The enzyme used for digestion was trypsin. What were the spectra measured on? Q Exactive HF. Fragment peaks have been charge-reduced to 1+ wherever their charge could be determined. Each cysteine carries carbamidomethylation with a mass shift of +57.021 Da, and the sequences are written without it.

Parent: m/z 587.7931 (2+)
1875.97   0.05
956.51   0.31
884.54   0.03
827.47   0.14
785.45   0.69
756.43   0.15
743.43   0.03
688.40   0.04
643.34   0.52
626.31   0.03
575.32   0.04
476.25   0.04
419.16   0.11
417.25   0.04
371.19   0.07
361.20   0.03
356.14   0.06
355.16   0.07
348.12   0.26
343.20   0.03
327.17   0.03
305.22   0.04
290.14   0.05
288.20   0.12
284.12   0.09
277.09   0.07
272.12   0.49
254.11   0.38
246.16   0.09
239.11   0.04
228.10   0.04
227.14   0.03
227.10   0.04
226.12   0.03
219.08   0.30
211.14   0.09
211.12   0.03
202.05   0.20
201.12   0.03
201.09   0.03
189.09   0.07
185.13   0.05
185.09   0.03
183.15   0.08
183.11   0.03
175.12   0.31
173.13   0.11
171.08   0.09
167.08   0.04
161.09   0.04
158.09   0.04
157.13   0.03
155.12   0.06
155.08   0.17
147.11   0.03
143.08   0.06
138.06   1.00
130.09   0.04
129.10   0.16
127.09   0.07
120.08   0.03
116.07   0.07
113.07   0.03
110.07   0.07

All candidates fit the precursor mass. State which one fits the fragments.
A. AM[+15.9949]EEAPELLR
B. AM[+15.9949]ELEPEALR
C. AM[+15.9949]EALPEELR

Option C: AM[+15.9949]EALPEELR.

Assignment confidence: 0.99
Identified fragments: {"175.12": "y1", "288.20": "y2", "417.25": "y3", "643.34": "y5", "756.43": "y6", "827.47": "y7", "956.51": "y8", "219.08": "b2", "348.12": "b3", "419.16": "b4", "158.09": "y1-NH3", "626.31": "y5-NH3", "155.08": "b2-CH4SO", "284.12": "b3-CH4SO", "355.16": "b4-CH4SO", "356.14": "int PEE"}